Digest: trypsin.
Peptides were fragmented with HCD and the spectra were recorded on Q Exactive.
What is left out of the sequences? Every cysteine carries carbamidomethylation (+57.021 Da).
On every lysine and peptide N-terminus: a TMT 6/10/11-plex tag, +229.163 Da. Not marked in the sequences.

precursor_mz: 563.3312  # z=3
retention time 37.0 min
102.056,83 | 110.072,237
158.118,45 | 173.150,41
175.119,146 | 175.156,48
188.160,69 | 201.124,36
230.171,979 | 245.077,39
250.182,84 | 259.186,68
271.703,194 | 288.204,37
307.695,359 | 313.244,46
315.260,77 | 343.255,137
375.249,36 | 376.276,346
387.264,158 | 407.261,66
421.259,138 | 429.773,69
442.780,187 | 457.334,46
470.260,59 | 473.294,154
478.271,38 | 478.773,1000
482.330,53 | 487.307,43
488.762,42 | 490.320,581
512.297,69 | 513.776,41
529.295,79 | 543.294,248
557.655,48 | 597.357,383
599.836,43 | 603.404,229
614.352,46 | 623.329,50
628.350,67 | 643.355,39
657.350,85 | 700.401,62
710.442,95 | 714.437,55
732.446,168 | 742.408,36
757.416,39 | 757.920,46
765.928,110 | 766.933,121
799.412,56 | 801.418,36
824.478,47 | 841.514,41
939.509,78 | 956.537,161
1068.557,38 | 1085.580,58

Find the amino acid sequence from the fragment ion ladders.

The precursor ion at m/z 563.3312 carries charge 3+, so its neutral mass is 1686.972 Da.

Take water plus a proton (19.018) as the start and read the y series from the C-terminus:
y1 376.276: +357.258 = K(+229.16)
y2 490.320: +114.044 = N
y3 603.404: +113.084 = L/I
y4 732.446: +129.042 = E
MH+ minus the last y ion: 955.53 = an unread stretch

Take a proton (1.007) as the start and read the b series from the N-terminus:
b1 343.255: +342.248 = L/I with the terminal +229.16
b? 841.514: +498.259 = an unread stretch
b? 956.537: +115.023 = D
b? 1085.580: +129.043 = E
The whole peptide (MH+ - H2O) lies 584.39 above the last b ion, matching an unread stretch

The steps fix L[498.259]DELNK, where a mass stands for residues that they leave open. Mass does not tell L from I, so L stands for either.

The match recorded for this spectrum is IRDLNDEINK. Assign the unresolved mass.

498.259: RDLN, 498.255 by calculation
The peptide's calculated mass is 1686.967 Da.

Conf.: 99%
Peaks accounted for: 376.276 (y1), 490.320 (y2), 603.404 (y3), 732.446 (y4), 343.255 (b1), 250.182 (b2++), 307.695 (b3++), 841.514 (b5), 421.259 (b5++), 956.537 (b6), 478.773 (b6++), 1085.580 (b7), 543.294 (b7++), 599.836 (b8++), 473.294 (y2-NH3), 714.437 (y4-H2O), 529.295 (y7-NH3++), 482.330 (b2-NH3), 597.357 (b3-NH3), 710.442 (b4-NH3), 824.478 (b5-NH3), 939.509 (b6-NH3), 470.260 (b6-NH3++), 1068.557 (b7-NH3), 315.260 (a1), 557.655 (prec-NH3+++), 245.077 (DE internal), 102.056 (Imm-E), 230.171 (cleaved tag)